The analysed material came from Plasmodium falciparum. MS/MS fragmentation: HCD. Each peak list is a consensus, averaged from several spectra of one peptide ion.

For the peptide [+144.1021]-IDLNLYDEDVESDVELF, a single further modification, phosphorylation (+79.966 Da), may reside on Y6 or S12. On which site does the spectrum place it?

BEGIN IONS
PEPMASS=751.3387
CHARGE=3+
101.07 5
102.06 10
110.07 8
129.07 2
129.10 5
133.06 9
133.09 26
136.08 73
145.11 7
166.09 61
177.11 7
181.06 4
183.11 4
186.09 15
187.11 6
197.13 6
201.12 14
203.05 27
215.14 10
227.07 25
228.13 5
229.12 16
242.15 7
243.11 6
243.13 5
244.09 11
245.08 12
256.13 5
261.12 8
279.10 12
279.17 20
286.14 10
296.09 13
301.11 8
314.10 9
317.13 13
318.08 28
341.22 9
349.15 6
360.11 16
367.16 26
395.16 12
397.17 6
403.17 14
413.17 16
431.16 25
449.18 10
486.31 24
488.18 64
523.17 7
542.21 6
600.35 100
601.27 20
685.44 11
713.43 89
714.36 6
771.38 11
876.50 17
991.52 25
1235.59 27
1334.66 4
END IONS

The site is S12: [+144.1021]-IDLNLYDEDVES[+79.9663]DVELF. Ion evidence (b6 at 876.50, b7 at 991.52 and b9 at 1235.59) fits S12, not Y6.

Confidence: 0.99
Peak labels: immonium E (102.06), immonium Y (136.08), cleaved tag (145.11), y1 (166.09), int. DL-CO (201.12), int. EL-CO (215.14), int. DE-H2O (227.07), int. LN (228.13), int. DL (229.12), int. EL (243.13), int. DE (245.08), int. YD (279.10), y2 (279.17), int. LNL (341.22), int. DED (360.11), b3 (486.31), int. YDED (523.17), b4 (600.35), a5 (685.44), b5 (713.43), b6 (876.50), b7 (991.52), b9 (1235.59), b10 (1334.66)